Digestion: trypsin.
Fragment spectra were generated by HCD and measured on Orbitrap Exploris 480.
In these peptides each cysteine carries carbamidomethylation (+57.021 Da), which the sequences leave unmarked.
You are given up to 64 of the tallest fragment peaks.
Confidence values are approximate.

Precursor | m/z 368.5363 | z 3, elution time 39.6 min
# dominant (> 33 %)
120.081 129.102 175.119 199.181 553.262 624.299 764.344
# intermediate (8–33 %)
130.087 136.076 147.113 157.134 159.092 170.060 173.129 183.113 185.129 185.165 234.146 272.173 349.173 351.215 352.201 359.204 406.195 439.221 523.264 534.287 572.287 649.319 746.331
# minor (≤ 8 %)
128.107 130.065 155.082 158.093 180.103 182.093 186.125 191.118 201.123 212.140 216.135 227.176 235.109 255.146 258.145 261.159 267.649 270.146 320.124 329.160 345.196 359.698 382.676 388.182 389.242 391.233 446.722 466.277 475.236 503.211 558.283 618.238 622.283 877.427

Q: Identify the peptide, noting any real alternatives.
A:
- LLIDDGKSDK (prob. 0.95)

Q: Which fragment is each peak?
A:
a2	199.181
y7	764.344
y1-H2O	129.102
y1	147.113
y1-NH3	130.087
y3	349.173
y6	649.319
y5	534.287
y7-H2O	746.331
y8^2+	439.221
b2	227.176
y7^2+	382.676
y8	877.427
internal DGKS	388.182
y5^2+	267.649

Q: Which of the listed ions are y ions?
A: y1, y3, y5, y6, y7 and y8.

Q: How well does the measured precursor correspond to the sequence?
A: Theoretical m/z 368.5363; mass error +0.1 ppm.